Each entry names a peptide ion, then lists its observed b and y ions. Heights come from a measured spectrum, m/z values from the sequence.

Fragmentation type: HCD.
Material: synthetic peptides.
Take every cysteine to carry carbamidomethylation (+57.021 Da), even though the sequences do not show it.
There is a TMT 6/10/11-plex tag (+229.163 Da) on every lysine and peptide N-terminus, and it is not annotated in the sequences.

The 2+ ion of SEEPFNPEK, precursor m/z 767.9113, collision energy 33
317.202/28 (b1)
376.276/78 (y1)
446.245/56 (b2)
480.771/4 (y6++)
505.318/5 (y2)
545.293/1 (y7++)
575.287/100 (b3)
602.371/90 (y3)
672.340/6 (b4)
716.414/18 (y4)
819.409/12 (b5)
863.482/4 (y5)
933.452/29 (b6)
960.535/38 (y6)
1030.504/1 (b7)
1089.578/6 (y7)
1159.547/8 (b8)
1218.620/3 (y8)

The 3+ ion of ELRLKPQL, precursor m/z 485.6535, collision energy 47
132.102/17 (y1)
260.160/17 (y2)
314.703/36 (b3++)
357.213/36 (y3)
357.739/2 (y4++)
359.213/100 (b1)
371.245/5 (b4++)
414.281/2 (y5++)
472.297/46 (b2)
492.332/21 (y6++)
548.874/9 (y7++)
628.398/7 (b3)
714.471/9 (y4)
741.482/38 (b4)

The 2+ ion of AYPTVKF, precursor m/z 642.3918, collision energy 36
166.086/2 (y1)
301.207/64 (b1)
410.760/2 (y5++)
464.271/65 (b2)
492.292/2 (y6++)
523.344/31 (y2)
559.852/11 (b6++)
561.323/3 (b3)
622.413/12 (y3)
662.371/18 (b4)
723.460/11 (y4)
761.440/12 (b5)
820.513/100 (y5)
983.576/33 (y6)

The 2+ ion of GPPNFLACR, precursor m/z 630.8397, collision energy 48
175.119/59 (y1)
287.192/76 (b1)
335.150/12 (y2)
384.244/32 (b2)
406.187/16 (y3)
481.297/1 (b3)
519.271/10 (y4)
595.340/100 (b4)
666.339/10 (y5)
742.409/29 (b5)
780.382/8 (y6)
855.493/6 (b6)
877.435/13 (y7)
926.530/2 (b7)
974.488/7 (y8)

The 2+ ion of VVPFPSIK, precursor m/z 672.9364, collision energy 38
329.239/100 (b1)
337.226/7 (y4++)
376.276/25 (y1)
410.760/1 (y5++)
428.307/70 (b2)
489.360/6 (y2)
508.821/2 (y7++)
525.360/2 (b3)
576.392/3 (y3)
672.428/11 (b4)
673.445/74 (y4)
820.513/5 (y5)
856.513/1 (b6)
917.566/29 (y6)
1016.634/6 (y7)

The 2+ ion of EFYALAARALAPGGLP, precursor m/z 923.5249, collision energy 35
116.071/23 (y1)
229.155/10 (y2)
359.213/67 (b1)
440.250/25 (y5)
506.281/39 (b2)
511.287/6 (y6)
576.324/17 (b8++)
611.843/8 (b9++)
668.385/24 (b10++)
669.345/36 (b3)
703.903/35 (b11++)
740.382/39 (b4)
780.940/17 (b13++)
809.451/100 (b14++)
851.510/10 (y9)
853.466/26 (b5)
865.993/99 (b15++)
922.547/14 (y10)
924.503/30 (b6)
993.584/24 (y11)
995.540/11 (b7)
1106.668/21 (y12)
1177.705/24 (y13)
1335.762/9 (b10)
1340.769/28 (y14)
1406.799/25 (b11)
1487.837/28 (y15)
1617.895/12 (b14)

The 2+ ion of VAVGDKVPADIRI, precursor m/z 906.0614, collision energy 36
288.203/29 (y2)
329.239/16 (b1)
400.276/13 (b2)
401.287/100 (y3)
499.344/9 (b3)
514.829/2 (b6++)
516.314/2 (y4)
556.366/1 (b4)
564.363/3 (b7++)
570.869/10 (y8++)
656.893/2 (y10++)
671.393/15 (b5)
684.404/9 (y6)
705.922/11 (b10++)
706.427/5 (y11++)
741.946/2 (y12++)
762.464/1 (b11++)
783.472/3 (y7)
840.514/5 (b12++)
1028.651/7 (b6)
1127.719/8 (b7)
1140.730/7 (y8)
1255.757/2 (y9)
1312.779/4 (y10)
1410.836/18 (b10)
1411.847/11 (y11)
1482.884/3 (y12)

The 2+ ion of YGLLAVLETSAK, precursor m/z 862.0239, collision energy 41
376.276/44 (y1)
393.234/34 (b1)
447.313/25 (y2)
450.255/74 (b2)
534.345/30 (y3)
563.339/96 (b3)
635.393/36 (y4)
676.423/81 (b4)
747.460/100 (b5)
764.435/23 (y5)
846.529/48 (b6)
877.519/32 (y6)
959.613/19 (b7)
976.588/18 (y7)
1047.625/18 (y8)
1088.655/14 (b8)
1160.709/9 (y9)
1189.703/4 (b9)
1273.793/2 (y10)
1276.735/2 (b10)
1330.814/6 (y11)

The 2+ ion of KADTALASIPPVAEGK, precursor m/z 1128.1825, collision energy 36
376.276/12 (y1)
433.297/18 (y2)
562.340/5 (y3)
587.428/6 (b1)
608.869/6 (b8++)
633.377/10 (y4)
773.492/23 (b3)
829.498/5 (y6)
874.540/4 (b4)
926.551/100 (y7)
945.577/5 (b5)
1058.661/11 (b6)
1129.698/16 (b7)
1197.704/5 (y10)
1216.730/27 (b8)
1329.814/27 (b9)
1597.900/4 (y14)
1823.068/4 (b14)

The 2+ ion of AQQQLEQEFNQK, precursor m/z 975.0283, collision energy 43
301.207/100 (b1)
376.276/50 (y1)
429.266/78 (b2)
504.334/21 (y2)
557.324/50 (b3)
618.377/19 (y3)
685.383/49 (b4)
765.446/12 (y4)
798.467/18 (b5)
894.488/5 (y5)
927.510/16 (b6)
1022.547/4 (y6)
1055.568/7 (b7)
1151.589/3 (y7)
1184.611/5 (b8)
1264.673/2 (y8)

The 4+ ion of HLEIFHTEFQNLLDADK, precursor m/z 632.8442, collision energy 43
305.182/7 (b3++)
336.194/2 (b6+++)
361.724/11 (b4++)
367.229/29 (b1)
376.276/100 (y1)
412.891/6 (b8+++)
435.258/2 (b5++)
461.913/3 (b9+++)
480.313/15 (b2)
491.303/55 (y2)
503.787/42 (b6++)
554.311/36 (b7++)
562.340/62 (y3)
609.356/50 (b3)
618.832/74 (b8++)
677.367/92 (y4)
692.367/40 (b9++)
722.440/43 (b4)
756.396/22 (b10++)
790.451/24 (y5)
813.417/16 (b11++)
869.508/68 (b5)
1006.567/10 (b6)

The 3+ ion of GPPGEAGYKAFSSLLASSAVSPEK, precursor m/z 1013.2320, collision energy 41
287.192/63 (b1)
301.689/3 (y3++)
376.276/76 (y1)
384.244/16 (b2)
505.318/9 (y2)
538.319/7 (b4)
602.371/100 (y3)
658.374/22 (b9++)
667.361/20 (b5)
689.403/60 (y4)
693.893/17 (b10++)
738.398/7 (b6)
767.427/14 (b11++)
788.472/13 (y5)
795.420/7 (b7)
810.943/18 (b12++)
854.459/24 (b13++)
859.509/9 (y6)
911.001/15 (b14++)
946.541/7 (y7)
958.483/7 (b8)
967.543/9 (b15++)
1003.062/8 (b16++)
1033.573/9 (y8)
1046.578/3 (b17++)
1090.094/2 (b18++)
1104.610/8 (y9)
1217.694/3 (y10)
1315.741/1 (b9)
1330.778/1 (y11)
1386.778/1 (b10)

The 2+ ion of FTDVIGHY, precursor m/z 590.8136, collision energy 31
319.140/26 (y2)
376.162/18 (y3)
377.239/3 (b1)
478.286/3 (b2)
489.246/4 (y4)
500.277/17 (b7++)
588.314/3 (y5)
593.313/48 (b3)
692.382/48 (b4)
804.389/2 (y7)
805.466/39 (b5)
862.487/100 (b6)

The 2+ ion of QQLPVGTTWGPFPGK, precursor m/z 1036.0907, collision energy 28
358.229/23 (b1)
376.276/15 (y1)
486.287/46 (b2)
530.350/69 (y3)
599.371/100 (b3)
736.909/8 (y12++)
774.471/15 (y5)
795.493/15 (b5)
831.493/31 (y6)
953.562/8 (b7)
1017.572/15 (y7)
1054.609/8 (b8)
1472.810/23 (y12)